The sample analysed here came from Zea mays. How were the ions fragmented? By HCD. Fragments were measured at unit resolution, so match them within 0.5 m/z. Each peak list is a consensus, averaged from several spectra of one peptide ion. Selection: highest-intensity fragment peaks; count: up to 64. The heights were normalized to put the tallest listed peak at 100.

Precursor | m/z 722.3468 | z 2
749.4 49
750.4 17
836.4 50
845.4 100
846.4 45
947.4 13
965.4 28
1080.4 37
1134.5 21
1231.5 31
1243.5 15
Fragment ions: 749.4 -> y_7 | 750.4 -> y_7 13C | 836.4 -> y_8 | 947.4 -> y_9-18 | 965.4 -> y_9 | 1080.4 -> y_10 | 1243.5 -> y_11
Likeliest peptide: AEYDESGPAIVHR
Match probability: 90%
Molecular formula: C62H94N18O22 | Matched intensity: 52% | Bonds covered: 5 of 12